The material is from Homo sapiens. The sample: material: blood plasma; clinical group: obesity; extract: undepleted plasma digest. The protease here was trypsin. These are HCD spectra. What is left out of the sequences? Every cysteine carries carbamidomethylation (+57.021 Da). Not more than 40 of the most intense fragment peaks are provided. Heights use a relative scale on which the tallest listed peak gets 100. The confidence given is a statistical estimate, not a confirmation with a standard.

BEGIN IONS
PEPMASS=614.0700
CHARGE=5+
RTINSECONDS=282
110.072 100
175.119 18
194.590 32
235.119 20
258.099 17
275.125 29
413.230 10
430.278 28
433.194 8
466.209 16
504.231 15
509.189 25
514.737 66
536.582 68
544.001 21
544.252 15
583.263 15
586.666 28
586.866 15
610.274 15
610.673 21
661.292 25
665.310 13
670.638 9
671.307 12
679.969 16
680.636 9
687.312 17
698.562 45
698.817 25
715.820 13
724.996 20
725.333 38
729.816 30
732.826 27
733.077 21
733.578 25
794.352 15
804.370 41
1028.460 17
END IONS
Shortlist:
- HHSHEQHPHGHHPHAHHPHEHDTHR via the M+1 peak, 70%
- HHSHEQ[Deamidated]HPHGHHPHAHHPHEHDTHR, 20%
The 1 Da shift has two readings: isotope or deamidation.
Source protein: Histidine-rich glycoprotein (HRG, P04196) | Taxon: Homo sapiens | Precursor neutral mass: 3065.314 Da (M+1 peak)
Ions assigned, taking the likeliest candidate: 175.119 = y1 | 413.230 = y3 | 665.310 = y5 | 794.352 = y6 | 466.209 = y7 2+ | 1028.460 = y8 | 514.737 = y8 2+ | 583.263 = y9 2+ | 687.312 = y11 2+ | 504.231 = y12 3+ | 804.370 = y13 2+ | 536.582 = y13 3+ | 724.996 = y18 3+ | 275.125 = b2 | 661.292 = b11 2+ | 729.816 = b12 2+ | 679.969 = b17 3+ | 610.274 = precursor-H2O 5+ | 235.119 = internal HP | 110.072 = imm(H) | 725.333 = y18 3+ iso1